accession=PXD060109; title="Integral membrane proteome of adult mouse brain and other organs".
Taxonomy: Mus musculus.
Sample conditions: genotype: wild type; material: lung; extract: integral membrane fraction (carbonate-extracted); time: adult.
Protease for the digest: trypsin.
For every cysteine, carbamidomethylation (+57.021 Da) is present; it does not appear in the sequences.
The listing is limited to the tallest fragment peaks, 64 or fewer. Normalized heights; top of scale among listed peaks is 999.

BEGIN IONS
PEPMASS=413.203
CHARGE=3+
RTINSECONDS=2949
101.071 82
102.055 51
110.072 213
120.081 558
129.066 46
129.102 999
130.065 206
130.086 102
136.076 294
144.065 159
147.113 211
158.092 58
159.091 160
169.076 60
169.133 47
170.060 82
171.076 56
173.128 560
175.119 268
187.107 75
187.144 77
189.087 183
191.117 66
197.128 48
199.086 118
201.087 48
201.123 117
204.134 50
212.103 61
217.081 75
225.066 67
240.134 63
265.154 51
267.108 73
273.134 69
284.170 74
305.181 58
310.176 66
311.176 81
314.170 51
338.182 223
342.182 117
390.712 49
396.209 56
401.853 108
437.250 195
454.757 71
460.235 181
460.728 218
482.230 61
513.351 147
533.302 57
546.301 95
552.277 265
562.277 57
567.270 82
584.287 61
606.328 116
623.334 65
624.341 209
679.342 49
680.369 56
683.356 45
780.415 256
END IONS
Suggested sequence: NWQEKDVYR - 99%
Modified residues: none | Cleavages seen: 6 of 8 | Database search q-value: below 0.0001 | Protein: Hyaluronidase-2 (Hyal2, O35632) | Residues: 144-152 | Observed mass: 1236.587 Da | Order taken from the database: W2-E4
What each peak is: 101.07 -> imm(Q), 102.06 -> imm(E), 136.08 -> imm(Y), 158.09 -> y1-NH3+, 159.09 -> imm(W), 175.12 -> y1+, 273.13 -> a2+, 338.18 -> y2+, 396.21 -> y6-H2O++, 437.25 -> y3+, 460.24 -> y7-H2O++, 460.73 -> y7-NH3++, 552.28 -> y4+, 562.28 -> y8++, 680.37 -> y5+